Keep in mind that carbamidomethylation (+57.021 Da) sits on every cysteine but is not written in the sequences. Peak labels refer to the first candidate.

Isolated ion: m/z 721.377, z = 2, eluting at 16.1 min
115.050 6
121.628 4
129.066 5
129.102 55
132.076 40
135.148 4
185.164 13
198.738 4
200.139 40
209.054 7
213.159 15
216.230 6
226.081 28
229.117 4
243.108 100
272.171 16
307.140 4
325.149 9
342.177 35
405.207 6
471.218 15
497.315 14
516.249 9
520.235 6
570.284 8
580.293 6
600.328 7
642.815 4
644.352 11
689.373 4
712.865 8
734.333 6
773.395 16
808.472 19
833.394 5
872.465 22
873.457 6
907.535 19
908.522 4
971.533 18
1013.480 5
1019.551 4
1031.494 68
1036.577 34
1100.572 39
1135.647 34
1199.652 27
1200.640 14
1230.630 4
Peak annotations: 226.081 is b2-17, 229.117 is internal-VE, 243.108 is b2, 272.171 is y2, 325.149 is b3-17, 342.177 is b3, 471.218 is b4, 497.315 is y4, 570.284 is b5, 600.328 is y10^2, 644.352 is y5, 689.373 is p-64^2, 712.865 is p-17^2, 773.395 is y6, 872.465 is y7, 907.535 is y8-64, 971.533 is y8, 1036.577 is y9-64, 1100.572 is y9, 1135.647 is y10-64, 1199.652 is y10
Sequence: NQVEVVEM[Oxidation]PKPR
Match confidence: near certain, 99%
Close rivals: none
Formula: C61H104N18O20S | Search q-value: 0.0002 | Taxon: Aspergillus brasiliensis | Stretches of unproven order: N1-Q2, P9-K10, P11-R12
Probable second peptide in the scan: LVAKPTVVDDNGSK, charge 2, m/z 721.90; its peaks: 213.159 is b2, 405.207 is y4, 520.235 is y5, 734.333 is y7, 833.394 is y8, 1031.494 is y10, 1230.630 is y12

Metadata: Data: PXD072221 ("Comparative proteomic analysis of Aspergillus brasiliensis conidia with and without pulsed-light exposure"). Organism of origin: Aspergillus brasiliensis CBS 101740. The sample: strain: CBS 101740; material: conidia; treatment: pulsed light; dose: 1.24 J/cm2. The protease here was trypsin. Acquisition was done on Q Exactive HF.